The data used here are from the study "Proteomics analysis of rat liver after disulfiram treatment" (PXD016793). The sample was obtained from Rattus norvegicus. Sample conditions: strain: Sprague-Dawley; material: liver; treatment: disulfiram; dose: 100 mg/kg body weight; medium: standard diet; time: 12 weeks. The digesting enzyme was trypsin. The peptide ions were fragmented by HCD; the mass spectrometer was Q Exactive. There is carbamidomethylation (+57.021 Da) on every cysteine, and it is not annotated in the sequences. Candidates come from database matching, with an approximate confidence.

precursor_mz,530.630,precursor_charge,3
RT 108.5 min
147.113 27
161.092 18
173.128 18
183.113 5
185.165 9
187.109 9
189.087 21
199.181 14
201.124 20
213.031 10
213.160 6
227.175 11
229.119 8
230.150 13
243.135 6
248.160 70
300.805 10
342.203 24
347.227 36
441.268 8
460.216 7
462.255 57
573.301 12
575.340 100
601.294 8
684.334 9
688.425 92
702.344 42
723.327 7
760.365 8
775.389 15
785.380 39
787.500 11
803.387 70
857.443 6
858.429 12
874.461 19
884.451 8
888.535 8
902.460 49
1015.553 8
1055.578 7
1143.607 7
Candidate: TSDRLETVILDVTK
Reliability: firm, 99%
PTMs: none; Chemical formula: C68H120N18O25; Intensity explained: 90%
Fragment annotation: 147.113 is y1, 161.092 is a2, 173.128 is int. TV-CO, 183.113 is int. TV-H2O, 185.165 is int. VI-CO, 189.087 is b2, 199.181 is int. IL-CO, 201.124 is int. TV, 213.160 is int. VI, 227.175 is int. IL, 229.119 is int. LD, 230.150 is y2-H2O, 243.135 is int. LE, 248.160 is y2, 342.203 is int. ILD, 347.227 is y3, 441.268 is int. VILD, 460.216 is b4, 462.255 is y4, 573.301 is b5, 575.340 is y5, 684.334 is b6-H2O, 688.425 is y6, 702.344 is b6, 785.380 is b7-H2O, 787.500 is y7, 803.387 is b7, 874.461 is a8, 884.451 is b8-H2O, 888.535 is y8, 902.460 is b8, 1015.553 is b9